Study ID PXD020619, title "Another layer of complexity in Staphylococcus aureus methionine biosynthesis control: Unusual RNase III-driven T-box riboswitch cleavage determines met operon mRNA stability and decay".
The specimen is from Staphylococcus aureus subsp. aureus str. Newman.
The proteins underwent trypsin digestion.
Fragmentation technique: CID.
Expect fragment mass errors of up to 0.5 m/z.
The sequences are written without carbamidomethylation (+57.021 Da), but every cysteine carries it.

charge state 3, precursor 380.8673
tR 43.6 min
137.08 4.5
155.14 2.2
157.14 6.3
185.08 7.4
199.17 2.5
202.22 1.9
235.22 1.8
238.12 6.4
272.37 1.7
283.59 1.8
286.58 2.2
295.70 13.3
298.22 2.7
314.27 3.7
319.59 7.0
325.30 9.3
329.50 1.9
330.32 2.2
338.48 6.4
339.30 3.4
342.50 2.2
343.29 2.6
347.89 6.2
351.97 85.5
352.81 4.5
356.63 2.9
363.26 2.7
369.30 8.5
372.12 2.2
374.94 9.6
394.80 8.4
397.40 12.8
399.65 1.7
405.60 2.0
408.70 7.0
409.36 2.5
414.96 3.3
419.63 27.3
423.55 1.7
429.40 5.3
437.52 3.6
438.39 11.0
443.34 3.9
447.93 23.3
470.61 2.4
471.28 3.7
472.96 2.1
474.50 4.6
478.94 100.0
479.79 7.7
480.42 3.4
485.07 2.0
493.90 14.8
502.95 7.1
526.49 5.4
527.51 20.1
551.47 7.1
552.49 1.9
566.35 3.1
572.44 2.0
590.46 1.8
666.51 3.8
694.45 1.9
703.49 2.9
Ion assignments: a2 = 157.14, y2 = 298.22, y8 3+ = 351.97, prec-H2O 3+ = 374.94, y6 2+ = 397.40, y7 2+ or b8 2+ = 478.94, y8 2+ = 527.51, y4 = 566.35
Best hit: SPYVQHMLR(+10.01)
Posterior probability: 0.99
Alternatives: n/a
Precursor error: +1.4 ppm
Explained intensity: 46%
Bonds covered: 4 of 8
Taxon: Staphylococcus aureus
Residues whose order the peaks leave open: P2-Y3, V4-Q5, H6-M7, L8-R9